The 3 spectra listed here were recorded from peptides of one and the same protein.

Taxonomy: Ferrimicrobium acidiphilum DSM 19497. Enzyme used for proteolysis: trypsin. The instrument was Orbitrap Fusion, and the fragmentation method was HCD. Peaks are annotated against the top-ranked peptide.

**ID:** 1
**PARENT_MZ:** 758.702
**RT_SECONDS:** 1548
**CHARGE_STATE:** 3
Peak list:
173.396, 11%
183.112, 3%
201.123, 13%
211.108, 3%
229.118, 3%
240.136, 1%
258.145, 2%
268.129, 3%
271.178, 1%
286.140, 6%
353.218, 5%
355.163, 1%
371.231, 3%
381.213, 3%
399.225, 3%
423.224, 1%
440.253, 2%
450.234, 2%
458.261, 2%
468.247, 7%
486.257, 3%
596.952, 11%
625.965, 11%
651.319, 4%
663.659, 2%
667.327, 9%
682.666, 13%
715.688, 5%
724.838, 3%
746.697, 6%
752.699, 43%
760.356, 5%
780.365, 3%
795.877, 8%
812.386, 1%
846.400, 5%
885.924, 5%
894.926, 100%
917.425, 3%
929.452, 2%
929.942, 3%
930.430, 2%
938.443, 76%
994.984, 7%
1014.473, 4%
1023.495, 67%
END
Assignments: 651.32 is y6, 780.37 is y7 +E, 917.43 is y8 +H, 1014.47 is y9 +P, 667.33 is y11^2 +RY, 724.84 is y12^2 +D, 760.36 is y13^2 +A, 795.88 is y14^2 +A, 846.40 is y15^2 +T, 894.93 is y16^2 +P, 938.44 is y17^2 +S, 994.98 is y18^2 +L, 663.66 is y18^3, 1023.50 is y19^2 +G, 682.67 is y19^3, 715.69 is y20^3 +V, 229.12 is b2 +EV, 286.14 is b3 +G, 399.23 is b4 +L, 486.26 is b5 +S, 812.39 is b15^2, 885.92 is b16^2 +F, 929.45 is b17^2 +S, 211.11 is b2-H2O, 268.13 is b3-H2O, 381.21 is b4-H2O, 468.25 is b5-H2O, 201.12 is a2, 258.15 is a3, 371.23 is a4, 458.26 is a5, 752.70 is parent-H2O^3
Ranking:
* EVGLSPTAADRYPHEFSGGQR (confidence 0.99)

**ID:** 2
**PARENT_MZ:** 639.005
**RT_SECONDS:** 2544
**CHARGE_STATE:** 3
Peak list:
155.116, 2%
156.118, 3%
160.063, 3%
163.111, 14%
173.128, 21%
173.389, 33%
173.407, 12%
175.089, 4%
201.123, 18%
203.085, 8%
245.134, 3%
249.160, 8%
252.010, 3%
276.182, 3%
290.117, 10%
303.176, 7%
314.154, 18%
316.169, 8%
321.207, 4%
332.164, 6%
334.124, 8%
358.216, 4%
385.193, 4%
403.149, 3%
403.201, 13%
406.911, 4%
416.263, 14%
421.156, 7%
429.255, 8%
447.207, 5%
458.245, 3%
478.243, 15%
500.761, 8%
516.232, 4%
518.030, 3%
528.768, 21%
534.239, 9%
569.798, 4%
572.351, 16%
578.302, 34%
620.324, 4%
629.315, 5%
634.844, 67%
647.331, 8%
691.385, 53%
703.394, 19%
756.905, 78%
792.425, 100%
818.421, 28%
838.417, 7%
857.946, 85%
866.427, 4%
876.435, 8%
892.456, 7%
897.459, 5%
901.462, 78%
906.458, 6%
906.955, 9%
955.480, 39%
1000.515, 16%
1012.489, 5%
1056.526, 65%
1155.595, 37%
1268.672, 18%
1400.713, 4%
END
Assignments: 303.18 is y3 +AGR, 416.26 is y4 +I, 572.35 is y6 +GV, 703.39 is y7 +M, 818.42 is y8 +D, 955.48 is y9 +H, 478.24 is y9^2, 1056.53 is y10 +T, 528.77 is y10^2, 1155.60 is y11 +V, 578.30 is y11^2, 1268.67 is y12 +L, 634.84 is y12^2, 691.39 is y13^2 +I, 756.91 is y14^2 +M, 792.43 is y15^2 +A, 857.95 is y16^2 +M, 901.46 is y17^2 +S, 201.12 is b2 +LS, 332.16 is b3 +M, 403.20 is b4 +A, 534.24 is b5 +M, 647.33 is b6 +I, 892.46 is y17-H2O^2, 314.15 is b3-H2O, 385.19 is b4-H2O, 516.23 is b5-H2O, 629.32 is b6-H2O, 173.13 is a2, 175.09 is int(MA-CO), 203.09 is int(MA), 245.13 is int(MI), 290.12 is int(SMA), 316.17 is int(AMI), 334.12 is int(MAM), 358.22 is int(MIL), 421.16 is int(SMAM), 429.26 is int(AMIL), 447.21 is int(MAMI)
Ranking:
* LSMAMILVTHDMGVIAGR (confidence 0.99)

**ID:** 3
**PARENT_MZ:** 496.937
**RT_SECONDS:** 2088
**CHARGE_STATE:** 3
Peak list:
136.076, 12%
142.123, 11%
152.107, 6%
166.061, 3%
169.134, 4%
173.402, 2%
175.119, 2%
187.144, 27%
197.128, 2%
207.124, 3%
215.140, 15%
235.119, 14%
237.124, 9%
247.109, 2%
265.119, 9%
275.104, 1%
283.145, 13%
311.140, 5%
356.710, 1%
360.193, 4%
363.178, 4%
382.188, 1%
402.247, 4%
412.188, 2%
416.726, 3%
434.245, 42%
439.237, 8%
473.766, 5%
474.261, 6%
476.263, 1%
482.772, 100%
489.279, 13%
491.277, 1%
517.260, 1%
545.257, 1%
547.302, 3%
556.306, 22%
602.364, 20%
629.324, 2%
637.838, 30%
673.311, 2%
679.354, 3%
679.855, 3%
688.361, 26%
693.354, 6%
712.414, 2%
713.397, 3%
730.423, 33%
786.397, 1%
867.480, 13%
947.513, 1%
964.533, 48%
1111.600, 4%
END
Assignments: 175.12 is y1 +R, 402.25 is y4 +GGL, 489.28 is y5 +S, 602.36 is y6 +L, 730.42 is y7 +Q, 867.48 is y8 +H, 434.25 is y8^2, 964.53 is y9 +P, 482.77 is y9^2, 1111.60 is y10 +F, 556.31 is y10^2, 637.84 is y11^2 +Y, 688.36 is y12^2 +T, 215.14 is b2 +LT, 712.41 is y7-H2O, 713.40 is y7-NH3, 356.71 is y7-H2O^2, 947.51 is y9-NH3, 473.77 is y9-H2O^2, 474.26 is y9-NH3^2, 547.30 is y10-H2O^2, 629.32 is y11-NH3^2, 679.35 is y12-H2O^2, 679.86 is y12-NH3^2, 197.13 is b2-H2O, 360.19 is b3-H2O, 187.14 is a2, 207.12 is int(PH-CO), 235.12 is int(PH), 237.12 is int(TY-CO), 247.11 is int(TY-H2O), 265.12 is int(TY), 283.15 is int(YF-CO), 311.14 is int(YF), 363.18 is int(PHQ), 382.19 is int(FPH), 412.19 is int(TYF), 476.26 is int(PHQL), 136.08 is Imm-Y
Ranking:
* LTYFPHQLSGGLR (confidence 0.99)

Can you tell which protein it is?
Glutathione import ATP-binding protein GsiA (gsiA2, A0A0D8FYC1).

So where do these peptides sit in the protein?
LTYFPHQLSGGLR (147-159), LSMAMILVTHDMGVIAGR (203-220), EVGLSPTAADRYPHEFSGGQR (483-503).

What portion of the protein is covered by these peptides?
Together they cover 52 out of 679 residues (8%).